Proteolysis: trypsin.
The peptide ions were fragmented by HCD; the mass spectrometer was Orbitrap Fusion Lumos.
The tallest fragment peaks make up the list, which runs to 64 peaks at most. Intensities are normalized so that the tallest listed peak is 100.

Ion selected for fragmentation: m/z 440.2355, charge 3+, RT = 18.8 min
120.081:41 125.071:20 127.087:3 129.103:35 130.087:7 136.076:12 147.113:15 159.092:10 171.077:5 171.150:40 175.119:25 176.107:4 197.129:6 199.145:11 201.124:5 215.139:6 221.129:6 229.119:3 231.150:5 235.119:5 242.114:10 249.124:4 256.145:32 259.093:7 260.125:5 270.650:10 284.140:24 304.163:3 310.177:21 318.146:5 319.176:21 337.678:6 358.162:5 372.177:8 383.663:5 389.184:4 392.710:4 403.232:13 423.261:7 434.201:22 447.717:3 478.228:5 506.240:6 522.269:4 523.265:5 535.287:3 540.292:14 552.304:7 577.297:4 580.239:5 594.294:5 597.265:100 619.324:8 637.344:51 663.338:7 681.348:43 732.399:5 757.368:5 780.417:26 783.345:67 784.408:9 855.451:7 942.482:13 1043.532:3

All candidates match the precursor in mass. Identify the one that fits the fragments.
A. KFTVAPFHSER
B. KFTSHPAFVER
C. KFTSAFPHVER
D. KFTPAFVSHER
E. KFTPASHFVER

Choice C (KFTSAFPHVER). Matches among the b and y ions: 5 for A, 7 for B, 14 for C, 5 for D and 6 for E.

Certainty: 0.99
Interpreted peaks: F immonium 120.08; y1 175.12; int(TSA-H2O) 242.11; int(TSA) 260.13; y4++ 270.65; y2 304.16; y5++ 319.18; y6++ 392.71; y3 403.23; y9++ 522.27; y4-NH3 523.27; b5 535.29; y4 540.29; y5 637.34; y6 784.41; y7 855.45; y8 942.48; y9 1043.53